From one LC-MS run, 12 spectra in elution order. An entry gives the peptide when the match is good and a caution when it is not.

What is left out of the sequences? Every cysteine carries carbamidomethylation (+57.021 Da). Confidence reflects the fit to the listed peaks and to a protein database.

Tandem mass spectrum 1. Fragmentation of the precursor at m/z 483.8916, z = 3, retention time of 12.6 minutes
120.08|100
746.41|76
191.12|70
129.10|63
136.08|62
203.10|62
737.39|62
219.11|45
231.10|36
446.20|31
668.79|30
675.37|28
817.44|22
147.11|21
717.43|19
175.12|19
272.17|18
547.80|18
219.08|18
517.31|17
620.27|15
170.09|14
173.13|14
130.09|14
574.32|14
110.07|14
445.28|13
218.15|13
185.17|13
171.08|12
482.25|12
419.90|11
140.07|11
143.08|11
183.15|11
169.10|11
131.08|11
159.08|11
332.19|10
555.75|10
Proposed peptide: LPEDSDKNDNFR (90%)
Molecular formula: C60H92N18O24; Calculated mass: 1448.6532 Da; Neutral mass: 1448.653 Da
Assigned peaks: {"Imm-F": 120.08, "y1": 175.12, "a2": 183.15, "y7-17(2+)": 446.20, "y9(2+)": 555.75, "y10(2+)": 620.27, "y11(2+)": 668.79}

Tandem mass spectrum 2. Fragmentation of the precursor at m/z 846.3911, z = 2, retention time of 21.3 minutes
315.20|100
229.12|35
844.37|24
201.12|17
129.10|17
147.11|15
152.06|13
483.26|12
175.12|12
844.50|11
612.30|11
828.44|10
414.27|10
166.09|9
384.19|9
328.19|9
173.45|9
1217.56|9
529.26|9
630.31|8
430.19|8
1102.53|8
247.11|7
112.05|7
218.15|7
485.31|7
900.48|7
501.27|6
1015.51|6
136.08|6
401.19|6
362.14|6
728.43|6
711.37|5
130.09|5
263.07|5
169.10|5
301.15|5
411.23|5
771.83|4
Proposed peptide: VEVM[Oxidation]DSDGDGSVAVPAK (99%)
Molecular formula: C69H114N18O29S; Calculated mass: 1690.7720 Da; Neutral mass: 1690.768 Da
Assigned peaks: {"y1-18": 129.10, "y1-17": 130.09, "y1": 147.11, "int PA": 169.10, "a2": 201.12, "y2": 218.15, "b2": 229.12, "int VM[Oxidation]": 247.11, "int M[Oxidation]D": 263.07, "y3": 315.20, "b3": 328.19, "int VM[Oxidation]D": 362.14, "b4-64": 411.23, "y4": 414.27, "y5": 485.31, "y8": 728.43, "y10": 900.48, "y11": 1015.51, "y12": 1102.53, "y13": 1217.56}

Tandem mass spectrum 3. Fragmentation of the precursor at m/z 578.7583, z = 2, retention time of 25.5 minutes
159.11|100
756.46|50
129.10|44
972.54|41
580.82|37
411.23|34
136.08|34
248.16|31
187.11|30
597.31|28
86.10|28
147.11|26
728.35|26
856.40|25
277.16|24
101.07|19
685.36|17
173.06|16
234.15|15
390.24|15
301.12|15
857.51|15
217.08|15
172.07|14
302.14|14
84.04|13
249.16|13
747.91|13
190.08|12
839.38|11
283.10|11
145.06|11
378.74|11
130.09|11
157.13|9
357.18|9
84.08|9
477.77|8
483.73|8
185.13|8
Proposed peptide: DGQQMWYTK (99%)
Molecular formula: C51H73N13O16S; Calculated mass: 1155.5019 Da; Neutral mass: 1155.502 Da
Assigned peaks: {"Imm-Q-17": 84.04, "Imm-K-17": 84.08, "Imm-Q": 101.07, "y1-18": 129.10, "y1-17": 130.09, "Imm-Y": 136.08, "a2": 145.06, "y1": 147.11, "b2": 173.06, "y2": 248.16, "b3-18": 283.10, "b3": 301.12, "y3": 411.23, "y7-18(2+)": 483.73, "y4": 597.31, "y5": 728.35, "y6-17": 839.38, "y6": 856.40}

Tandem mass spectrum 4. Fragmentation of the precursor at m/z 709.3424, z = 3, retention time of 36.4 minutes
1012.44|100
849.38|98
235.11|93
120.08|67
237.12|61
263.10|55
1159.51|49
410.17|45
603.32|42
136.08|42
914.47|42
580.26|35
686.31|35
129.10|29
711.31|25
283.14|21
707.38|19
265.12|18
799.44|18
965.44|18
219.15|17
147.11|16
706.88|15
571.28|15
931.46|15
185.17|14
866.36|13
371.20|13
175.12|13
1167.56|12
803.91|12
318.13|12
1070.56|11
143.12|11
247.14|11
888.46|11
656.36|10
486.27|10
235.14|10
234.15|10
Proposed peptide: TYDGNYAGLTGVGSSGASALHK (60%)
Neutral mass: 2125.005 Da
Assigned peaks: {"y1-18": 129.10, "Imm-Y": 136.08, "y1": 147.11, "a2": 237.12, "b2": 265.12, "y16(2+)": 706.88, "y16(2+) 13C": 707.38, "y10": 914.47, "y20(2+)": 931.46, "y12": 1070.56}

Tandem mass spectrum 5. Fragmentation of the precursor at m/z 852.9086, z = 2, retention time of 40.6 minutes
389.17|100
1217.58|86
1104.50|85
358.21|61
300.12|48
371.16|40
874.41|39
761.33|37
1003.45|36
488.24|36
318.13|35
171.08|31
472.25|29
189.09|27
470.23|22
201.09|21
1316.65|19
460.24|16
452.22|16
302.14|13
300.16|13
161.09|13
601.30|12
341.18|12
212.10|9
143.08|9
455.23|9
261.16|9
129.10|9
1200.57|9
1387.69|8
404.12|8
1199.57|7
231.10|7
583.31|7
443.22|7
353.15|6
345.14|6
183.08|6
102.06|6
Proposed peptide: STEAVLTELCENPNK (99%)
Molecular formula: C70H117N19O28S; Calculated mass: 1703.8036 Da; Neutral mass: 1703.803 Da
Assigned peaks: {"Imm-E": 102.06, "y1-18": 129.10, "a2": 161.09, "b2-18": 171.08, "int EA-18": 183.08, "b2": 189.09, "int EA": 201.09, "int NP": 212.10, "int TE": 231.10, "y2": 261.16, "b3-18": 300.12, "int EAV": 300.16, "int TEA": 302.14, "b3": 318.13, "y3-17": 341.18, "y3": 358.21, "b4-18": 371.16, "b4": 389.17, "int CEN": 404.12, "y4-17": 455.23, "a5": 460.24, "b5-18": 470.23, "y4": 472.25, "b5": 488.24, "b6-18": 583.31, "y5": 601.30, "y6": 761.33, "y7": 874.41, "y8": 1003.45, "y9": 1104.50, "y10-18": 1199.57, "y10-17": 1200.57, "y10": 1217.58, "y11": 1316.65, "y12": 1387.69}

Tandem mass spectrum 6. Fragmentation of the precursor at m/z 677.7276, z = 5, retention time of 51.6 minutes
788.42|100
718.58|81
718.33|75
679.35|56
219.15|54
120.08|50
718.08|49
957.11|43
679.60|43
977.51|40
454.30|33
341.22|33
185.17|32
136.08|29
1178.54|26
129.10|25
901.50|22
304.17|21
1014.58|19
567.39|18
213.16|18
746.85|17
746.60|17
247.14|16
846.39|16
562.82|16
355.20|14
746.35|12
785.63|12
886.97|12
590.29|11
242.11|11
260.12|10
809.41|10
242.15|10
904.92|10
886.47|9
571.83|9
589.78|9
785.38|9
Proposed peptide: VFGVIPGVTDKDYYTNSNHVPVYYHCSPR (60%)
Neutral mass: 3383.602 Da
Assigned peaks: {"Imm-F": 120.08, "Imm-Y": 136.08, "a2": 219.15, "b2": 247.14, "y4(2+)": 260.12, "b3": 304.17, "int PGVT": 355.20, "y9(2+)": 589.78, "y24(3+)": 957.11, "y9": 1178.54}

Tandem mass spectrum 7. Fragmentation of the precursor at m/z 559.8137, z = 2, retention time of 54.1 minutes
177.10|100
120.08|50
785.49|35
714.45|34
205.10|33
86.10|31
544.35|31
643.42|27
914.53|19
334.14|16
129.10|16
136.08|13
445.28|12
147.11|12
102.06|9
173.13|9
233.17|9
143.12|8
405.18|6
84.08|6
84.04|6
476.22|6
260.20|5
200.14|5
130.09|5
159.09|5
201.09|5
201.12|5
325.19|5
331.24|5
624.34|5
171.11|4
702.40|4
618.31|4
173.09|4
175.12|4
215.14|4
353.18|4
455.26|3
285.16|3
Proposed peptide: GFEAAVVNALK (99%)
Molecular formula: C51H83N13O15; Calculated mass: 1117.6132 Da; Neutral mass: 1117.613 Da
Assigned peaks: {"Imm-E-18": 84.04, "Imm-K-17": 84.08, "Imm-L/I": 86.10, "Imm-E": 102.06, "Imm-F": 120.08, "y1-18": 129.10, "y1-17": 130.09, "int AV-28": 143.12, "y1": 147.11, "int AV": 171.11, "int EA-28": 173.09, "a2": 177.10, "int EA": 201.09, "b2": 205.10, "y2": 260.20, "int VNA": 285.16, "y3": 331.24, "b3": 334.14, "b4": 405.18, "y4": 445.28, "b5": 476.22, "y5": 544.35, "y6": 643.42, "y7": 714.45, "y8": 785.49, "y9": 914.53}

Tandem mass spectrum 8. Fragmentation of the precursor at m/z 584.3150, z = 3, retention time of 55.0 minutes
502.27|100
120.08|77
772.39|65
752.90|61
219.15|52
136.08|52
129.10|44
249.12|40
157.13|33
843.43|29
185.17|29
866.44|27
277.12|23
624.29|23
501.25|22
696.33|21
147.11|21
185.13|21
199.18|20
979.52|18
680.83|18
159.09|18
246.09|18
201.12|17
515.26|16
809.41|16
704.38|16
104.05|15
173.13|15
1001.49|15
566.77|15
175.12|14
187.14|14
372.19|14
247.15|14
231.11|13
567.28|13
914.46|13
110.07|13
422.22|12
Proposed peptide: VFPGMQGGPLEHVIAAK (60%)
Neutral mass: 1749.923 Da
Assigned peaks: {"Imm-M": 104.05, "Imm-H": 110.07, "Imm-F": 120.08, "y1-18": 129.10, "y1": 147.11, "y2-17": 201.12, "a2": 219.15, "b2": 247.15, "y15(3+)": 502.27, "y14(2+)": 704.38, "y15(2+)": 752.90}

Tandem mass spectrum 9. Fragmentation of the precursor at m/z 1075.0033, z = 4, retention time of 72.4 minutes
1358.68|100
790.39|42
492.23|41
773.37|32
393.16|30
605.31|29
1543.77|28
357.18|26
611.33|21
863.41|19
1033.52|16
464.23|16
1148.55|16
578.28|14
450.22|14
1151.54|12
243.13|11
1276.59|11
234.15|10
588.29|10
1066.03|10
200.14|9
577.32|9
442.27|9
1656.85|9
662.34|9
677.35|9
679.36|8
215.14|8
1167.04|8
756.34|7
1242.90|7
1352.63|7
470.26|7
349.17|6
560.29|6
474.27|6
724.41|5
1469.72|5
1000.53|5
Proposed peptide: IENITSTSPEMERYDVVGPICESSDTFGTDELLPTTHR (60%)
Neutral mass: 4295.984 Da
Assigned peaks: {"a2": 215.14, "b2": 243.13, "b3": 357.18, "a4": 442.27, "b4": 470.26, "y5": 611.33, "y6": 724.41, "y21(2+)": 1167.04, "y33(3+)": 1242.90, "y34(3+)": 1276.59}

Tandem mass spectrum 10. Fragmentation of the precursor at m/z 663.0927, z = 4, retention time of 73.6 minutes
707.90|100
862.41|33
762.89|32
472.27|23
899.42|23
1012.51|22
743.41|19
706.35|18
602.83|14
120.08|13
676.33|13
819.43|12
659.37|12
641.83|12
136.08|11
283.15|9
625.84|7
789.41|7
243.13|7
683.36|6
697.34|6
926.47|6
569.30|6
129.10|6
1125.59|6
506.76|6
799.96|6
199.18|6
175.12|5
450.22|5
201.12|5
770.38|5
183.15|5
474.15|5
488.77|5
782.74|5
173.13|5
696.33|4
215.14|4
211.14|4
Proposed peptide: VVRDNGEELILEVEQHIGEDTVR (90%)
Molecular formula: C112H185N33O41; Calculated mass: 2648.3406 Da; Neutral mass: 2648.342 Da
Assigned peaks: {"y1": 175.12, "b8(2+)": 450.22, "b9(2+)": 506.76, "y11(2+)": 641.83, "y6": 676.33, "y12-18(2+)": 697.34, "y12(2+)": 706.35, "y13(2+)": 762.89, "b7": 770.38, "y7": 789.41, "y14(2+)": 819.43, "b8": 899.42, "y8": 926.47, "b9": 1012.51, "b10": 1125.59}

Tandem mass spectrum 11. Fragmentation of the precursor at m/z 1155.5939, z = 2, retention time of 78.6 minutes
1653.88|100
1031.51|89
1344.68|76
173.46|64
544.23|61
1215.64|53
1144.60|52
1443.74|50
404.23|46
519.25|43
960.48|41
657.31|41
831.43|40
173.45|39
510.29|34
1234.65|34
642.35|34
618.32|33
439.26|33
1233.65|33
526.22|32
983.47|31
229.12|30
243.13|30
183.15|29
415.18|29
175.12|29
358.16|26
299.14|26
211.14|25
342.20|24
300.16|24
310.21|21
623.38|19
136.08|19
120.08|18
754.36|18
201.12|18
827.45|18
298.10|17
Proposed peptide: IDLEGEPIVEALAENVVDTQR (99%)
Molecular formula: C99H164N26O37; Calculated mass: 2309.1751 Da; Neutral mass: 2309.173 Da
Assigned peaks: {"y1": 175.12, "int PI-28": 183.15, "a2": 201.12, "int PI": 211.14, "b2": 229.12, "int LE": 243.13, "int LEG": 300.16, "int PIV": 310.21, "b3": 342.20, "int DLE": 358.16, "y3": 404.23, "int DLEG": 415.18, "int EPIV": 439.26, "int PIVEA": 510.29, "y4": 519.25, "y5": 618.32, "int PIVEAL": 623.38, "b6": 657.31, "b7": 754.36, "y15(2+)": 827.45, "y7": 831.43, "y8": 960.48, "y9": 1031.51, "y10": 1144.60, "y11": 1215.64, "y12": 1344.68, "y13": 1443.74, "y15": 1653.88}

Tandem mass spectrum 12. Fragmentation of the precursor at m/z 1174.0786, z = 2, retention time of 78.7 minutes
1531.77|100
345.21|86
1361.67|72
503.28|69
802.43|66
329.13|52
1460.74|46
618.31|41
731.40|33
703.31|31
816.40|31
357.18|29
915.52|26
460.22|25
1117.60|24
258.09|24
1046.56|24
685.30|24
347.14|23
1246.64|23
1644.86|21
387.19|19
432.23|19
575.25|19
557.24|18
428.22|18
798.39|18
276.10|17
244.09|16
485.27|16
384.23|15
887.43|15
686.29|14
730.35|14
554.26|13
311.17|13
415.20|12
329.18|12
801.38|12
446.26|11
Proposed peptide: GMSALDQIAVDEAMIALDGTPTK (99%)
Molecular formula: C99H167N25O36S2; Calculated mass: 2346.1447 Da; Neutral mass: 2346.143 Da
Assigned peaks: {"int DQ": 244.09, "b3-18": 258.09, "b3": 276.10, "b4-18": 329.13, "y3": 345.21, "b4": 347.14, "int LDQ": 357.18, "int SALD": 387.19, "int ALDQ": 428.22, "a5": 432.23, "y4": 446.26, "b5": 460.22, "y5-18": 485.27, "y5": 503.28, "b6-18": 557.24, "b6": 575.25, "y6": 618.31, "b7-18": 685.30, "b7": 703.31, "y7": 731.40, "b8-18": 798.39, "y8": 802.43, "b8": 816.40, "b9": 887.43, "y9": 915.52, "y10": 1046.56, "y11": 1117.60, "y12": 1246.64, "y13": 1361.67, "y14": 1460.74, "y15": 1531.77, "y16": 1644.86}

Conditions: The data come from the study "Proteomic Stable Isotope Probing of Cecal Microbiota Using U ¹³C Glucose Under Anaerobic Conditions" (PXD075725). The sample: organism: mouse cecal microbiota; treatment: 100% U-13C glucose labelling; medium: deoxygenated M9 medium with 0.3 g/L sodium thioglycolate; setting: anaerobic incubation. Proteins were subjected to digestion with trypsin. The measurements used Orbitrap Fusion Lumos as the mass spectrometer and HCD for fragmentation.